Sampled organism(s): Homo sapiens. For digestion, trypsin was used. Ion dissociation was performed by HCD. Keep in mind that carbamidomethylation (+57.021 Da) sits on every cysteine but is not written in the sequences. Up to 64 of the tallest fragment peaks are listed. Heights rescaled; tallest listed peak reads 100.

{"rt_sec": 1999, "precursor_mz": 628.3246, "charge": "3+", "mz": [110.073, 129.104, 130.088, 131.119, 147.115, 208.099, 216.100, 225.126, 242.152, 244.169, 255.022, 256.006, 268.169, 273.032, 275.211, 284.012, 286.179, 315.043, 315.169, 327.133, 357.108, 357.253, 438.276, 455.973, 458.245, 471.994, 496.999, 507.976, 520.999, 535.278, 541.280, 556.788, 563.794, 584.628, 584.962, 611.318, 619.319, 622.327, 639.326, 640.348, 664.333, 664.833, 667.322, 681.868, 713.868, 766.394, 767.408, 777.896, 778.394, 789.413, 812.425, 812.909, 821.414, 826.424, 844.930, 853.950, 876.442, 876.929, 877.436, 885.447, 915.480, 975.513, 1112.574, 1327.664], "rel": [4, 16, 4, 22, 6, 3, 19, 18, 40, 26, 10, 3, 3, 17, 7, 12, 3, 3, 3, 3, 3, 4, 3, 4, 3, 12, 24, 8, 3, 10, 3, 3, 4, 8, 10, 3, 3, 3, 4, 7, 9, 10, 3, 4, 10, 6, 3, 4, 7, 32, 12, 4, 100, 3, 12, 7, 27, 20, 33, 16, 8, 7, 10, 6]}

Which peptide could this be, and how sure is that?
IQSQVSQHVGSM[Oxidation]FYKK [near certain]

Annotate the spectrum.
imm(H)	110.073
y1-18	129.104
y1-17	130.088
y1	147.115
internal QS	216.100
b2-17	225.126
b2	242.152
y2	275.211
internal SQV	315.169
y3	438.276
y9^2	556.788
precursor-18^3	622.327
y11^2	664.333
y11^2 M+1	664.833
y12-64^2	681.868
y12^2	713.868
y13^2	777.896
y13^2 M+1	778.394
y14-64^2	789.413
y14-17^2	812.909
y14^2	821.414
y7	876.442
y15-17^2	876.929
y15-17^2 M+1	877.436
y15^2	885.447
y8	975.513
y9	1112.574
y11	1327.664